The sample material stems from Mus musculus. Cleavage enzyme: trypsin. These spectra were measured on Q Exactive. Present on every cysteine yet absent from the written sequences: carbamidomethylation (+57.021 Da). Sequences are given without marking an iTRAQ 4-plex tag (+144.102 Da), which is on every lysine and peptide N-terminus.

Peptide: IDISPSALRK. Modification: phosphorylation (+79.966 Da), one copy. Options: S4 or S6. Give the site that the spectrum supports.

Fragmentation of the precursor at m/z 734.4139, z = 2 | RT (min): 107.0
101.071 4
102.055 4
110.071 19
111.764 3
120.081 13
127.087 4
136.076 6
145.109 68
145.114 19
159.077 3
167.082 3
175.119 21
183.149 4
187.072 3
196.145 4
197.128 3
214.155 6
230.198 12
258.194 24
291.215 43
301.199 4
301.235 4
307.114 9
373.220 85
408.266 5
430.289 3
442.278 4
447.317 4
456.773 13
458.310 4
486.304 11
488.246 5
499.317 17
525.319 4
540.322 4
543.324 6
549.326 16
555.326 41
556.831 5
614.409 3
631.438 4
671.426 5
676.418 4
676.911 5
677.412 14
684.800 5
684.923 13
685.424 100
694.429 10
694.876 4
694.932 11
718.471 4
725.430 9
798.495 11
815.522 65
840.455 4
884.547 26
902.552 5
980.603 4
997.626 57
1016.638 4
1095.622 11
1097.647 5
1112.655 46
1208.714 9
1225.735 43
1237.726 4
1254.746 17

The modification resides on S4; written in full, IDIS[+79.9663]PSALRK. The observation of y6++ at 408.266, y5 at 718.471 and y6 at 815.522 is consistent with S4 and inconsistent with S6.

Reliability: very strong
Marked peaks: 145.109 whole tag, 159.077 SA internal, 230.198 a1, 258.194 b1, 291.215 y1, 373.220 b2, 408.266 y6++, 430.289 y2-NH3, 447.317 y2, 458.310 a3, 486.304 b3, 499.317 y8-H3PO4++, 525.319 PSALR internal, 540.322 b9-H3PO4++, 555.326 b4-H3PO4, 556.831 y9-H3PO4++, 614.409 y4-NH3, 631.438 y4, 685.424 precursor-H3PO4++, 718.471 y5, 798.495 y6-NH3, 815.522 y6, 884.547 y7-H3PO4, 997.626 y8-H3PO4, 1112.655 y9-H3PO4